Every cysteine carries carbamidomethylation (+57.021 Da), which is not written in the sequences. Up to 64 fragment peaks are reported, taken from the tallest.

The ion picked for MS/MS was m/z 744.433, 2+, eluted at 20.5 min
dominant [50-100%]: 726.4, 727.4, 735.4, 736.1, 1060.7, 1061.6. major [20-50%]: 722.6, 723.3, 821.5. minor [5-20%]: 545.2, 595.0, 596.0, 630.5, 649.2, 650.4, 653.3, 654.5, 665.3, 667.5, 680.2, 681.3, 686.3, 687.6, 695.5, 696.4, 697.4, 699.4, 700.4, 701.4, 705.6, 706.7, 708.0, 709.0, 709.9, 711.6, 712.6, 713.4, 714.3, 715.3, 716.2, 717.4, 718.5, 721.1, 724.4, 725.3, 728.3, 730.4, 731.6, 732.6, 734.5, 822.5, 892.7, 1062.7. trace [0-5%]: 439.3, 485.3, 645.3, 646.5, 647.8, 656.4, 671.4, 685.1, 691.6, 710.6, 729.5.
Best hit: EVAKPAAPAPAPVAAK (confident)
Molecular formula: C68H114N18O19
Calculated mass: 1486.8508 Da
Backbone bonds with an ion: 7 of 15
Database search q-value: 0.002
Source protein: Uncharacterized protein (CHLRE_11g478800v5, A0A2K3D8I4)
Position in protein: 637-652
Measured neutral mass: 1486.851 Da
Specificity: one end was not made by the enzyme
Annotation: y12 1060.7, precursor-18^2 735.4, y12 M+1 1061.6, y9 821.5, y9 M+1 822.5, b7-18 649.2, y13^2 595.0, b7 667.5, y14^2 630.5, y10 892.7, y7 653.3, y5 485.3

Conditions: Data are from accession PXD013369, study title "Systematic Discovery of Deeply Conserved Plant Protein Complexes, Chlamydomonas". Species of origin: Chlamydomonas reinhardtii. Recorded for this sample: run type: fraction series; material: whole cells; fraction: 50. Proteins were proteolysed with trypsin. Ion dissociation was performed by CID. Expect fragment mass errors of up to 0.5 m/z.